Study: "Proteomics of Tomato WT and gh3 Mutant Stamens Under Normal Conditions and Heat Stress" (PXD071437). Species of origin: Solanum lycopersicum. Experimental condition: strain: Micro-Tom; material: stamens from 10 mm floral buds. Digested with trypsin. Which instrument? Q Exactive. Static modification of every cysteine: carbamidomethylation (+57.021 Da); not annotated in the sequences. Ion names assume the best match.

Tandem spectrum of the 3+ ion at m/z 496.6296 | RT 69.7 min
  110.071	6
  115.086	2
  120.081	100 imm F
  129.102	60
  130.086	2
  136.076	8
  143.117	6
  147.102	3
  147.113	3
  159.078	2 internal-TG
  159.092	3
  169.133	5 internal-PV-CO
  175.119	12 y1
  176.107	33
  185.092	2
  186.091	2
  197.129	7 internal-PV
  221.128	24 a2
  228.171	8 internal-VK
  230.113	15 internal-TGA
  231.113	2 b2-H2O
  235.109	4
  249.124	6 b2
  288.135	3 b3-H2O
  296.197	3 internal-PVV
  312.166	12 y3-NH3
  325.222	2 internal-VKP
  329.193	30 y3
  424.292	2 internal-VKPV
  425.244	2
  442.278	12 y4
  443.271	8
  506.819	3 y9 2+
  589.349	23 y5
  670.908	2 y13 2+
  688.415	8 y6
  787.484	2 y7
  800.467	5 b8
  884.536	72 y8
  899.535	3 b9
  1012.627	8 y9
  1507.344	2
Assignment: FTGAVKPVVFLPGR, probability 99%
Modified residues: none
Mass error: +0.6 ppm
Backbone bonds with an ion: 10 of 13
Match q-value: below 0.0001
Protein match: Oligosaccharyltransferase complex subunit (LOC101264006, A0A3Q7GDJ1)
Protein's organism: Solanum lycopersicum
Observed mass: 1486.867 Da